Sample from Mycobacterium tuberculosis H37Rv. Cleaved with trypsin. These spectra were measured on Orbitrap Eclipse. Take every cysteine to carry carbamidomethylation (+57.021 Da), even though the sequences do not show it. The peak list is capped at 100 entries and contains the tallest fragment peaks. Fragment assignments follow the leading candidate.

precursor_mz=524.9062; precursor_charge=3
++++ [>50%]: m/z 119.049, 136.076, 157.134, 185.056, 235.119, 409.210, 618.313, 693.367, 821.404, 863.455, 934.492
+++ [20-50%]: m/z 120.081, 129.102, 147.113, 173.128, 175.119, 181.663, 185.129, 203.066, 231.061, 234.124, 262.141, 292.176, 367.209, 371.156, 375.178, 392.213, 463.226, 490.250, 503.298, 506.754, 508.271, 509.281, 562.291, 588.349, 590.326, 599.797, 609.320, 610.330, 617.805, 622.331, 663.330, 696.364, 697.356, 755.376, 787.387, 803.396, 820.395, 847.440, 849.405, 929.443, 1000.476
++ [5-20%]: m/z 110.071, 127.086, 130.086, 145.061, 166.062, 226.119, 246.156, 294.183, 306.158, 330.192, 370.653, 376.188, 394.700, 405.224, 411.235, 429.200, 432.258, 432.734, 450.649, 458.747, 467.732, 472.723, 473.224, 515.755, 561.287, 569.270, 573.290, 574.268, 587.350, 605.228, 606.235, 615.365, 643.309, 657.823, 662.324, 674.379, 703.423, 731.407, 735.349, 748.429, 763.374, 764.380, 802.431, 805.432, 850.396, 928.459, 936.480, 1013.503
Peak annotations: 110.071 = imm H, 145.061 = a2, 175.119 = y1, 506.754 = y9^2, 561.287 = y5, 599.797 = y11^2, 618.313 = y6, 755.376 = y7
First choice: DGSDSVAWHGDTIGR 90%
Modified residues: none
Elemental formula: C65H97N21O25
Calculated monoisotopic mass: 1571.6964 Da
Precursor mass error: +0.2 ppm
Explained intensity: 8%
Cleavages seen: 6 of 14
Source protein: Fe2OG dioxygenase domain-containing protein (Rv1000c, L7N6A4)
Residues: 116-130
Residues the ladder does not order: D1-D4, S5-V6, A7-W8, D11-G14